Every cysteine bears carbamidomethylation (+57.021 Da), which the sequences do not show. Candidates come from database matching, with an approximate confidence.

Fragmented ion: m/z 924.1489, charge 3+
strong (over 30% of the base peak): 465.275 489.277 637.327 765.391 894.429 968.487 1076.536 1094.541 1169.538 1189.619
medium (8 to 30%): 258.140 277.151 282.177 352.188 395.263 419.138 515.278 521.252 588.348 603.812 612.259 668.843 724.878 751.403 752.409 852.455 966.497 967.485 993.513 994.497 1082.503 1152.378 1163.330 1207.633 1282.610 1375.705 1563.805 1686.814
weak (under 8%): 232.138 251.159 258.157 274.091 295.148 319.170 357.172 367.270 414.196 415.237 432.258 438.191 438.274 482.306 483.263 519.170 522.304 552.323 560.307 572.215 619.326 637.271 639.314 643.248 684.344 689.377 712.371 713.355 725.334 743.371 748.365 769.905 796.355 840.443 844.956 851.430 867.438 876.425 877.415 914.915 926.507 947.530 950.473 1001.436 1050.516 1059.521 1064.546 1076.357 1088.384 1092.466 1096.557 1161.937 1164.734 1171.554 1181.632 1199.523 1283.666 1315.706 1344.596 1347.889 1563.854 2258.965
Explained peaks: 232.14 [y2 +GR]; 319.17 [y3 +S]; 432.26 [y4 +L]; 489.28 [y5 +G]; 588.35 [y6 +V]; 751.40 [y7 +Y]; 852.46 [y8 +T]; 967.49 [y9 +D]; 1082.50 [y10 +D]; 1169.54 [y11 +S]; 1282.61 [y12 +L]; 1563.81 [y15 +PAI]; 465.28 [b4]; 522.30 [b5 +G]; 637.33 [b6 +D]; 765.39 [b7 +Q]; 894.43 [b8 +E]; 993.51 [b9 +V]; 1094.54 [b10 +T]; 1207.63 [b11 +L]; 1375.71 [b13 +PA]; 844.96 [b16^2 +ILS]; 415.24 [y4-NH3]; 950.47 [y9-NH3]; 724.88 [y14-H2O^2]; 619.33 [b6-H2O]; 748.37 [b7-NH3]; 876.43 [b8-H2O]; 877.42 [b8-NH3]; 1076.54 [b10-H2O]; 1189.62 [b11-H2O]; 395.26 [LPAI internal]; 414.20 [IGDQ internal]; 419.14 [SDDT internal]
Candidate sequences:
1. HTLIGDQEVTLPAILSDDTYVGLSGR (99%)
Mods: none; Error: +2.3 ppm; Explained intensity: 64%; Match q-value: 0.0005

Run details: The sample under study is from Mus musculus. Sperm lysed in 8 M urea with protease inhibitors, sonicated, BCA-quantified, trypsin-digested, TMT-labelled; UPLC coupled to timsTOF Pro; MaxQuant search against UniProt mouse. The sample: material: sperm from caudal epididymis; time: 8 weeks old; multiplexed genotypes: Tmem232 knockout and wild type. Protein cleavage by trypsin. The mass spectrometer used for acquisition was timsTOF Pro. Processing: isotope clusters collapsed and converted to charge 1; other peaks left as measured.